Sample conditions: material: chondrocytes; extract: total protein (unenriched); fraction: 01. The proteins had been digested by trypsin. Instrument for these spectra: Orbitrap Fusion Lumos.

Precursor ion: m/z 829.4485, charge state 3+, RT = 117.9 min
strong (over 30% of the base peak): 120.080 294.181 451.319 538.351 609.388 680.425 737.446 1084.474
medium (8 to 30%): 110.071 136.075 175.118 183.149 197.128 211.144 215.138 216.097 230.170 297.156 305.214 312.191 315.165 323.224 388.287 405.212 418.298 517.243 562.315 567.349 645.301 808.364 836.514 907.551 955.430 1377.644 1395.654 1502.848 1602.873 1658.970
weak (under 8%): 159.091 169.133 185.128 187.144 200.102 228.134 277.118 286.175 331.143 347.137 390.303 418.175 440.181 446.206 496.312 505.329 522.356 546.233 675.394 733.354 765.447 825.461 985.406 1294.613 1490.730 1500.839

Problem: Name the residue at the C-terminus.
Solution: K, lysine.

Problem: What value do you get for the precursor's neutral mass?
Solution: A neutral mass of 2485.324 Da follows from (m/z − 1.00728) × 3.

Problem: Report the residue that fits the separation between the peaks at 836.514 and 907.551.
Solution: The gap is 71.037, which matches alanine (A), residue mass 71.037.

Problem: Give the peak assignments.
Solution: y1 at 451.32; y2 at 538.35; y3 at 609.39; y4 at 680.43; y5 at 737.45; y6 at 836.51; y7 at 907.55; b3 at 315.17; b4 at 446.21; b5 at 517.24; b6 at 645.30; b7 at 808.36; b8 at 955.43; b9 at 1084.47; b11 at 1294.61; b12 at 1395.65; b3-H2O at 297.16; b12-H2O at 1377.64; b13-H2O at 1490.73; int(PL-CO) at 183.15; int(LA) at 185.13; int(LT-CO) at 187.14; int(LT-H2O) at 197.13; int(AQ) at 200.10; int(PL) at 211.14; int(LT) at 215.14; int(SQ) at 216.10; int(AVG) at 228.13; int(FE) at 277.12; int(TLA) at 286.18; int(PLT-H2O) at 294.18; int(PLT) at 312.19; int(QMA) at 331.14; int(SQM) at 347.14; int(SQMA) at 418.18; int(YFE) at 440.18; int(PLTLA) at 496.31; int(PLTLAA) at 567.35; Imm-F at 120.08; Imm-Y at 136.08; intact tag at 305.21

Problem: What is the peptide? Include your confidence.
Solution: VSQMAQYFEPLTLAAVGAASK[+304.2071], probability 99%